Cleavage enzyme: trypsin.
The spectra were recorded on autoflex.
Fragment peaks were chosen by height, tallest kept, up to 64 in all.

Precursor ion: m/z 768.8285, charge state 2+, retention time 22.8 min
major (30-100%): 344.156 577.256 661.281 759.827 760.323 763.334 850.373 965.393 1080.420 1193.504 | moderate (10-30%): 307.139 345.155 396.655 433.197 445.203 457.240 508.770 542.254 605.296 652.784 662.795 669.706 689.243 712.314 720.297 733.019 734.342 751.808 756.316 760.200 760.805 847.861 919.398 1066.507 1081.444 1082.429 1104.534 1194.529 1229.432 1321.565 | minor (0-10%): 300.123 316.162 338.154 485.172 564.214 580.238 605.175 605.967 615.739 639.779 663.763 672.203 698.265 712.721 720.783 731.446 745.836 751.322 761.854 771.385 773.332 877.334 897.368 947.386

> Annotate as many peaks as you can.
316.162: a3
344.156: b3
457.240: b4
577.256: y5
661.281: y11++
756.316: b7-H2O
759.827: precursor-H2O++
760.323: precursor-NH3++
763.334: y6
850.373: y7
947.386: y8-H2O
965.393: y8
1080.420: y9
1193.504: y10
1321.565: y11

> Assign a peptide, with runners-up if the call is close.
NTQIDN(+0.98)SWGSEER
Certainty: 0.99

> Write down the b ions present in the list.
b3 and b4.

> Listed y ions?
y5, y6, y7, y8, y9, y10 and y11.

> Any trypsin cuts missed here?
Missed sites: 0.

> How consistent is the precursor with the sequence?
Calc. m/z 768.8317, error -4.2 ppm.